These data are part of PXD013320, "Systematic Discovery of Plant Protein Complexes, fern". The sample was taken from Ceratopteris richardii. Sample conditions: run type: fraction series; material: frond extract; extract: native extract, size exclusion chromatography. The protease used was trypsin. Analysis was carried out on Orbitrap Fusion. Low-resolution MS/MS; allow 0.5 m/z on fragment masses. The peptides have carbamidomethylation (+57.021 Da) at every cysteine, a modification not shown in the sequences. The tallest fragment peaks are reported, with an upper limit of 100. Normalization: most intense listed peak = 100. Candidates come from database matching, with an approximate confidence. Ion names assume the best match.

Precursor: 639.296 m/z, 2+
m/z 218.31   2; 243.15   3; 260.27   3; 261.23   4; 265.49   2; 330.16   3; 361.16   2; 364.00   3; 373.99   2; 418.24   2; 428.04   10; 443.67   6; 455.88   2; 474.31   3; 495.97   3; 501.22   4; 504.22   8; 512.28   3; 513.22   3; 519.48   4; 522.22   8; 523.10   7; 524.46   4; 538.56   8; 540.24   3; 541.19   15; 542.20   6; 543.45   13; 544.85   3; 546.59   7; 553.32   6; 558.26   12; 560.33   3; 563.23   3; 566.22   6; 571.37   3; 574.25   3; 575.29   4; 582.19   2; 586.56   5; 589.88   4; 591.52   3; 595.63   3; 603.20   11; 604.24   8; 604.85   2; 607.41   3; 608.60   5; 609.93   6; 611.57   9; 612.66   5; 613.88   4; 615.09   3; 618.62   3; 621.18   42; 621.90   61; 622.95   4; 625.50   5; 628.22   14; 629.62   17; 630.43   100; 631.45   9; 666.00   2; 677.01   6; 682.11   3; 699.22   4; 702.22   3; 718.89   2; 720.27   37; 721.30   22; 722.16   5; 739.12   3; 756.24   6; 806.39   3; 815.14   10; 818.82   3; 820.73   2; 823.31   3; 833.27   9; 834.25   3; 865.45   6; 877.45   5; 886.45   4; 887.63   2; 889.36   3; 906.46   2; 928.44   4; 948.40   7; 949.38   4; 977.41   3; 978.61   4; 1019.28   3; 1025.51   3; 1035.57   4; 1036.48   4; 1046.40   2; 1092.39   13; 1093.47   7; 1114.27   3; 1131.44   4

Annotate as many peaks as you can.
m/z 630.43: parent-H2O 2+
m/z 720.27: y6
m/z 721.30: y6 13C
m/z 541.19: b6-NH3
m/z 628.22: b7-NH3
m/z 1092.39: y10
m/z 558.26: b6
m/z 428.04: b5-NH3
m/z 833.27: y7
m/z 504.22: y4
m/z 948.40: y8
m/z 1093.47: y10 13C
m/z 542.20: b6-NH3 13C
m/z 756.24: b8-H2O
m/z 949.38: y8 13C
m/z 1131.44: b11
m/z 540.24: b6-H2O
m/z 834.25: y7 13C
m/z 889.36: b9
m/z 260.27: y2
m/z 330.16: b4

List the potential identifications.
* ANGSDISEDEIK (prob. 99%)

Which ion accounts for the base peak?
The peak at m/z 630.43 belongs to parent-H2O 2+, i.e. the whole peptide after loss of water.

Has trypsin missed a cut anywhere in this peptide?
No site was missed.